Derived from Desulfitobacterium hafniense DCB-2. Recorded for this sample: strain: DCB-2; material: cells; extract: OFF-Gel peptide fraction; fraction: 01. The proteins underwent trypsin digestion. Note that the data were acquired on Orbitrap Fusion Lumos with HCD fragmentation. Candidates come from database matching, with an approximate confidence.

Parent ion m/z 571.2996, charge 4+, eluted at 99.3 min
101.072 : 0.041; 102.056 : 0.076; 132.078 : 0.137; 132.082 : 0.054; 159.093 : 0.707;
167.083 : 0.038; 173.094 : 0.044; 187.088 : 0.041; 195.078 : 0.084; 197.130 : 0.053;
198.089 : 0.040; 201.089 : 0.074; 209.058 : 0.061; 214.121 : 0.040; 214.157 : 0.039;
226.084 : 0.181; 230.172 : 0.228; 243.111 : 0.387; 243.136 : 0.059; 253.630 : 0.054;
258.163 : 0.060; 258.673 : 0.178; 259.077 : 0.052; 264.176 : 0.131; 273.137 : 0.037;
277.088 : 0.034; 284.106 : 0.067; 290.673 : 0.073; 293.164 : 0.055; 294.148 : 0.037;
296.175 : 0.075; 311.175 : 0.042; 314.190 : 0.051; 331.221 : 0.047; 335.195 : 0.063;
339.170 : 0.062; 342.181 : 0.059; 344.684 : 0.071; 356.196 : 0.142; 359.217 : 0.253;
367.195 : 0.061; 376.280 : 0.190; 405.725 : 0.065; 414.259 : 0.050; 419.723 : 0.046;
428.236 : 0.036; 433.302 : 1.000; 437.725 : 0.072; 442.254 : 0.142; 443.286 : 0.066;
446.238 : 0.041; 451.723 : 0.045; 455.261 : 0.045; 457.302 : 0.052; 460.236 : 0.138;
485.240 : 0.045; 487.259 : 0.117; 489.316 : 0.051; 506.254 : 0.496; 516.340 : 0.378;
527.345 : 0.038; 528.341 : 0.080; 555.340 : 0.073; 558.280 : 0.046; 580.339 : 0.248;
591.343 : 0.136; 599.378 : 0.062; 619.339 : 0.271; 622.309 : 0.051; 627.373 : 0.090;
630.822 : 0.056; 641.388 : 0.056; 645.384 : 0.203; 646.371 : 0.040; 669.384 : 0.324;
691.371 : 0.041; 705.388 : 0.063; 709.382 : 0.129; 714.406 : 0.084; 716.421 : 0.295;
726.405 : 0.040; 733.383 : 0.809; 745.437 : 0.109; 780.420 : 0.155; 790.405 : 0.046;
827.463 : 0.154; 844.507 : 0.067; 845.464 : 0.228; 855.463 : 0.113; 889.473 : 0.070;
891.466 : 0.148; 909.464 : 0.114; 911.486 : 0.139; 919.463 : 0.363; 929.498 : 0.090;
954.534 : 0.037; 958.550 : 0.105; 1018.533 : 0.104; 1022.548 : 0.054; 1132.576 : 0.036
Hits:
- [TMT6plex]-EM[Oxidation]INWVNQLEAEM[Oxidation]GK[TMT6plex] [very strong]
Modifications: a TMT 6/10/11-plex tag on the N-terminus, oxidation on M2, oxidation on M13 and a TMT 6/10/11-plex tag on K15 | Calculated mass: 2281.1488 Da | Intensity explained: 70% | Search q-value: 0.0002 | Taxon: Desulfitobacterium hafniense | Precursor neutral mass: 2281.169 Da | Order taken from the database: none
Matched peaks:
101.072,immonium Q
102.056,immonium E
159.093,immonium W
173.094,EA-CO internal
201.089,EA internal
214.121,VN internal
230.172,intact tag
243.111,NQ internal
243.136,LE internal
258.673,y3-CH4SO++
259.077,EM[Oxidation]-H2O internal
277.088,EM[Oxidation] internal
290.673,y3++
331.221,a1
342.181,VNQ internal
356.196,NQL internal
359.217,b1
376.280,y1
433.302,y2
442.254,b2-CH4SO
485.240,NQLE internal
506.254,b2
516.340,y3-CH4SO
555.340,b3-CH4SO
580.339,y3
591.343,a3
619.339,b3
645.384,y4-CH4SO
669.384,b4-CH4SO
691.371,y4-H2O
705.388,a4
709.382,y4
716.421,y5-CH4SO
733.383,b4
780.420,y5
845.464,y6-CH4SO
855.463,b5-CH4SO
891.466,a5
909.464,y6
919.463,b5
954.534,b6-CH4SO
958.550,y7-CH4SO
1018.533,b6
1022.548,y7
1132.576,b7